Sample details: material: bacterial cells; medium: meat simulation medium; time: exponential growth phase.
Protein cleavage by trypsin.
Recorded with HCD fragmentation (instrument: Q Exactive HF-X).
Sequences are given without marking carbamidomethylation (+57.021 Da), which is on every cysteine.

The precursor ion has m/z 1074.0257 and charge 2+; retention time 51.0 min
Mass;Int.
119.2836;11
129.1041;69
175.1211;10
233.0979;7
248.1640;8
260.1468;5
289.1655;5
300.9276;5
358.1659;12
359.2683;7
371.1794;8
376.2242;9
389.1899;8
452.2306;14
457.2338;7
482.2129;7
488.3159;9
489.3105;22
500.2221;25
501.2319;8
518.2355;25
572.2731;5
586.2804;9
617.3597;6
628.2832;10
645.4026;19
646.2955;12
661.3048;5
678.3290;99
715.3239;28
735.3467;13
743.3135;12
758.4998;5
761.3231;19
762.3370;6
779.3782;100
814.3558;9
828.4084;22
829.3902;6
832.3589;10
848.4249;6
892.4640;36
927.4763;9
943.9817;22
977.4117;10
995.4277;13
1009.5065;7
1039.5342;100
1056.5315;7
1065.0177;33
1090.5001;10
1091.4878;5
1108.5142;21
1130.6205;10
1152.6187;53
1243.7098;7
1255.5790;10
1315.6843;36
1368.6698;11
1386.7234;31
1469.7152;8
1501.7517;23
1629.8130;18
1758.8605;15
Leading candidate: EMKEQDAYIFITPEYNR, confident, 99%
Theoretical neutral mass: 2146.0041 Da | Mass error: +15.2 ppm | Matched intensity: 71% | Source protein: NAD(P)H-dependent oxidoreductase (RAK27_02740, A0AAW9JMD9) | Residues: 64-80 | Organism: Carnobacterium maltaromaticum | Neutral mass: 2146.037 Da | Residues the ladder does not order: P13-E14
Ions assigned: 175.12 is y1 | 233.10 is a2 | 260.15 is internal MK | 289.17 is y2 | 371.18 is b3-H2O | 389.19 is b3 | 452.23 is y3 | 500.22 is b4-H2O | 518.24 is b4 | 646.30 is b5 | 661.30 is y5-NH3 | 678.33 is y5 | 743.31 is b6-H2O | 761.32 is b6 | 779.38 is y6 | 814.36 is b7-H2O | 832.36 is b7 | 892.46 is y7 | 943.98 is y15++ | 977.41 is b8-H2O | 995.43 is b8 | 1009.51 is y16++ | 1039.53 is y8 | 1065.02 is parent-H2O++ | 1090.50 is b9-H2O | 1091.49 is b9-NH3 | 1108.51 is b9 | 1152.62 is y9 | 1255.58 is b10 | 1315.68 is y10 | 1368.67 is b11 | 1386.72 is y11 | 1469.72 is b12 | 1501.75 is y12 | 1629.81 is y13 | 1758.86 is y14
Another precursor seems to contribute: AANNEM(ox)QQLDQEIGVLQTK, 2+, precursor 1073.54. Ions: 248.16 is y2 | 376.22 is y3 | 489.31 is y4 | 645.40 is y6 | 1130.62 is y10 | 1243.71 is y11